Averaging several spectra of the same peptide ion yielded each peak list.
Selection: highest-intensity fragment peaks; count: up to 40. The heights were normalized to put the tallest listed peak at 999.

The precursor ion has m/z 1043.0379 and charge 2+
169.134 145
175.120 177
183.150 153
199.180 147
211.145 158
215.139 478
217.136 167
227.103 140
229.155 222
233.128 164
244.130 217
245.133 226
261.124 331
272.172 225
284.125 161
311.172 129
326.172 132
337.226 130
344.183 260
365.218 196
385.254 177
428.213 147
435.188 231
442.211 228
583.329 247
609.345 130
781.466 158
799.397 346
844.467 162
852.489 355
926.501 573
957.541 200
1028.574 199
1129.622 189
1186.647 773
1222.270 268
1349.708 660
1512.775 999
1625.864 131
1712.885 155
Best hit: LMQSIYYGTAETAASILPR (prob. 0.99)
PTMs: none | Chemical formula: C93H149N23O29S | Calculated monoisotopic mass: 2084.0612 Da | Backbone bonds with an ion: 12 of 18 | Protein match: Probable ABC transporter periplasmic-binding protein SapA (sapA, Q47622)
Marked peaks:
ion	m/z
y1	175.120
y2	272.172
y3	385.254
y9	957.541
y10	1028.574
y11	1129.622
y12	1186.647
y13	1349.708
y14	1512.775
y15	1625.864
y16	1712.885
b2	245.133
b4-H2O	442.211
a2	217.136
internal LP-CO	183.150
internal LP	211.145
internal TAA	244.130

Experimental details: The material is from Escherichia coli. Fragmentation type: HCD.